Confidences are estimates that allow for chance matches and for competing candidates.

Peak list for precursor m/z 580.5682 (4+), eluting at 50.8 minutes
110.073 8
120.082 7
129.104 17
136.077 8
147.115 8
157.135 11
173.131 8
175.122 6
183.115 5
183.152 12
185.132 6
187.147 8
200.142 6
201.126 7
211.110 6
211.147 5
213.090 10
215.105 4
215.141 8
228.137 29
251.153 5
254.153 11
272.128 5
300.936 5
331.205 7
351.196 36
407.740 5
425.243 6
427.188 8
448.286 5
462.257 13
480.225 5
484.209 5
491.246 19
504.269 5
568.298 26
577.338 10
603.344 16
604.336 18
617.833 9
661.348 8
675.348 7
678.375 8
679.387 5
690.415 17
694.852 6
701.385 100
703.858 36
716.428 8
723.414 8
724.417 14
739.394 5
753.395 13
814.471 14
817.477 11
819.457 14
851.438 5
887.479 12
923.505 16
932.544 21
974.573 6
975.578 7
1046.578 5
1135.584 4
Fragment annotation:
- y1 +R, 175.122
- y4 +C[+57.0215]VG, 491.246
- y5 +I, 604.336
- y6 +P, 701.385
- y6++, 351.196
- y7 +L, 814.471
- y7++, 407.740
- b9, 923.505
- b9++, 462.257
- b11 +PD, 1135.584
- b11++, 568.298
- b12++ +V, 617.833
- b13++ +D, 675.348
- b14++ +G, 703.858
- b15++ +V, 753.395
- b14-H2O++, 694.852
- int LP-CO, 183.152
- int TL-CO, 187.147
- int LP, 211.147
- int DP, 213.090
- int DV, 215.105
- int TL, 215.141
- int VDG, 272.128
- int DPDV, 427.188
- int PDVDG, 484.209
- imm H, 110.073
Possible peptides:
* KIGHTGTLDPDVDGVLPIC[+57.0215]VGR [probable]
Molecular formula: C100H167N29O32S
Monoisotopic mass: 2318.2053 Da
Precursor error: +16.5 ppm
Matched intensity: 54%
Cleavages seen: 10 of 21
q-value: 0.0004
Protein match: tRNA pseudouridine synthase B (truB, A0AAW9K0R4)
Location: 30-51
Protein's organism: Carnobacterium maltaromaticum
Observed mass: 2318.244 Da
Residues whose order the peaks leave open: K1-D9, P10-D11, C19-G21

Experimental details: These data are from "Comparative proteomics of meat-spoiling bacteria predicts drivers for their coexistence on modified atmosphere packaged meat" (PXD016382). Conditions of this sample: material: bacterial cells; medium: meat simulation medium; time: exponential growth phase. Digestion: trypsin. Setup: Q Exactive HF-X, HCD.